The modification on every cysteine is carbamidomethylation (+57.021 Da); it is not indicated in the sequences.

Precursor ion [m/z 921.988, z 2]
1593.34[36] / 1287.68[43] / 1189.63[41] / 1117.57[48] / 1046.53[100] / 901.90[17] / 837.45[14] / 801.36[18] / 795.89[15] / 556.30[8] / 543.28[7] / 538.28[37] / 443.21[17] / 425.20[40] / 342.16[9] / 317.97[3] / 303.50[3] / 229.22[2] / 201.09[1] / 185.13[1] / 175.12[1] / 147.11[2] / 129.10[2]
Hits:
1) (+27.99)-LAETLVAAPSKTEEEVK (prob. 35%)
Labelled peaks: [(129.10, "y1-H2O"), (147.11, "y1"), (185.13, "a2"), (201.09, "int AE"), (342.16, "b3"), (425.20, "b4-H2O"), (443.21, "b4"), (538.28, "b5-H2O"), (543.28, "int PSKTE"), (556.30, "b5"), (1046.53, "y9"), (1117.57, "y10"), (1287.68, "y12")]

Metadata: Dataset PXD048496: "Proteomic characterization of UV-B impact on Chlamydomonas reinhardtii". The sample derives from Chlamydomonas reinhardtii. Conditions of this sample: material: cells, membrane-enriched pellet; treatment: UV-B; time: 16 h; medium: High Salt Medium. Cleavage enzyme: trypsin. The instrument in this experiment was Q Exactive HF.